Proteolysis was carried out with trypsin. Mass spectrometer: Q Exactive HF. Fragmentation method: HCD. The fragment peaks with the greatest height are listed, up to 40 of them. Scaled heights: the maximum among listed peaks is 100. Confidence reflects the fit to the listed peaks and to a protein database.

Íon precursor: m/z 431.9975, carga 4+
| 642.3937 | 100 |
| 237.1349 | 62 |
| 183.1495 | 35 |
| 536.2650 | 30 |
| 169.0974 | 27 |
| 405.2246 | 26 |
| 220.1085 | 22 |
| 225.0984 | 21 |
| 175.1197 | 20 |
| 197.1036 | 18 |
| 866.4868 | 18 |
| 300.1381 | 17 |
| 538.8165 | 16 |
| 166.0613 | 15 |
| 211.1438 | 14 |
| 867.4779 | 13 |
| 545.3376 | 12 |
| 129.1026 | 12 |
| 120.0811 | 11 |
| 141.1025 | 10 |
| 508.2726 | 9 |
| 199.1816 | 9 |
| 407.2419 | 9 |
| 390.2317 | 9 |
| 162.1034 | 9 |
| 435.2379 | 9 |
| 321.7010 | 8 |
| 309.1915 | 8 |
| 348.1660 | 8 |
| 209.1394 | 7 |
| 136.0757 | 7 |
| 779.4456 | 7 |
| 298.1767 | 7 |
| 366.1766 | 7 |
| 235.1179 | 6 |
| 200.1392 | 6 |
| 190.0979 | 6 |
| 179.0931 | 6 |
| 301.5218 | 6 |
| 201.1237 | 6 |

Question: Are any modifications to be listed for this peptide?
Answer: No.

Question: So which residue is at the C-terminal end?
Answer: That is arginine (R).

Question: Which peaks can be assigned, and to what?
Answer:
175.1197	y1
545.3376	y5
642.3937	y6
321.7010	y6^2
779.4456	y7
390.2317	y7^2
866.4868	y8
538.8165	y10^2
237.1349	b2
405.2246	b4
536.2650	b5
209.1394	a2
508.2726	a5
141.1025	int PA-CO
169.0974	int PA
183.1495	int IP-CO
197.1036	int SH-CO
201.1237	int LS
211.1438	int IP
225.0984	int SH
235.1179	int HP
298.1767	int PLS
300.1381	int PAM
435.2379	int PLSH

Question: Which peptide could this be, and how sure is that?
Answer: {"VHPAMIPLSHPLASVR": 0.99}

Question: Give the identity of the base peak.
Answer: m/z 642.3937 is labelled y6, which refers to the last 6 residues (PLASVR), charge 1+.

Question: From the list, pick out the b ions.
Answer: b2, b4 and b5.